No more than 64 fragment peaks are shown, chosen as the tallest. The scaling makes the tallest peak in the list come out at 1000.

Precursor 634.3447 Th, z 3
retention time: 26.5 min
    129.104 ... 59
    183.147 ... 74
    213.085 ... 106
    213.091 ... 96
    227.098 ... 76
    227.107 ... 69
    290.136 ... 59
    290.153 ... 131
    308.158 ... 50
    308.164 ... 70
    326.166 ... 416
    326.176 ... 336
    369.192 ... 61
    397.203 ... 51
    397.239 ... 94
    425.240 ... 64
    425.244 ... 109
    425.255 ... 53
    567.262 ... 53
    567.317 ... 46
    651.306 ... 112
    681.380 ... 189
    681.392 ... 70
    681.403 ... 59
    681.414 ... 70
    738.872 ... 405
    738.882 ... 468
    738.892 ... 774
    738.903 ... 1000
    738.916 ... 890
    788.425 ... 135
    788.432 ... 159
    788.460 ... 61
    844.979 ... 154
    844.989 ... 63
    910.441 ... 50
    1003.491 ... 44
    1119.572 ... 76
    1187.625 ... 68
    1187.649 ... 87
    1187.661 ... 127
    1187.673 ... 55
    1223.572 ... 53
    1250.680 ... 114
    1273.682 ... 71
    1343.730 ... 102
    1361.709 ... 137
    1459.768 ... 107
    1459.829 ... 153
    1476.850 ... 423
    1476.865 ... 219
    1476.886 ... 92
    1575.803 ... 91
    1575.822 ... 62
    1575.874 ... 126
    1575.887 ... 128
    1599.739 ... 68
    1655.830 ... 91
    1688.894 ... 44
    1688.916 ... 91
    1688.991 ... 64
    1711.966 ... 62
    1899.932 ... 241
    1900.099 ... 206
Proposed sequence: DPLVPEIARIYKTDRD, 90%
PTMs: none
Elemental formula: C84H137N23O27
Monoisotopic mass: 1900.0054 Da
Mass error: +3.6 ppm
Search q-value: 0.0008
Species: Homo sapiens
Observed mass: 1900.012 Da
Peak labels:
    129.104 ... 59 "?"
    183.147 ... 74 "?"
    213.085 ... 106 "b2+"
    213.091 ... 96 "?"
    227.098 ... 76 "?"
    227.107 ... 69 "?"
    290.136 ... 59 "?"
    290.153 ... 131 "?"
    308.158 ... 50 "b3-H2O+"
    308.164 ... 70 "?"
    326.166 ... 416 "?"
    326.176 ... 336 "b3+"
    369.192 ... 61 "?"
    397.203 ... 51 "?"
    397.239 ... 94 "?"
    425.240 ... 64 "b4+"
    425.244 ... 109 "?"
    425.255 ... 53 "?"
    567.262 ... 53 "?"
    567.317 ... 46 "?"
    651.306 ... 112 "?"
    681.380 ... 189 "?"
    681.392 ... 70 "?"
    681.403 ... 59 "?"
    681.414 ... 70 "?"
    738.872 ... 405 "?"
    738.882 ... 468 "?"
    738.892 ... 774 "y12++"
    738.903 ... 1000 "?"
    738.916 ... 890 "?"
    788.425 ... 135 "y13++"
    788.432 ... 159 "?"
    788.460 ... 61 "?"
    844.979 ... 154 "y14++"
    844.989 ... 63 "?"
    910.441 ... 50 "?"
    1003.491 ... 44 "?"
    1119.572 ... 76 "y9-H2O+"
    1187.625 ... 68 "?"
    1187.649 ... 87 "?"
    1187.661 ... 127 "?"
    1187.673 ... 55 "?"
    1223.572 ... 53 "?"
    1250.680 ... 114 "y10+"
    1273.682 ... 71 "?"
    1343.730 ... 102 "?"
    1361.709 ... 137 "y11-H2O+"
    1459.768 ... 107 "y12-NH3+"
    1459.829 ... 153 "?"
    1476.850 ... 423 "?"
    1476.865 ... 219 "?"
    1476.886 ... 92 "?"
    1575.803 ... 91 "?"
    1575.822 ... 62 "?"
    1575.874 ... 126 "y13+"
    1575.887 ... 128 "?"
    1599.739 ... 68 "?"
    1655.830 ... 91 "?"
    1688.894 ... 44 "?"
    1688.916 ... 91 "y14+"
    1688.991 ... 64 "?"
    1711.966 ... 62 "?"
    1899.932 ... 241 "?"
    1900.099 ... 206 "?"

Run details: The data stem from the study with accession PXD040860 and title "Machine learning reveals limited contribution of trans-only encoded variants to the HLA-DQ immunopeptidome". Sample origin: Homo sapiens. Data were acquired on peptides that had not been treated with a protease. MS instrument: TripleTOF 5600.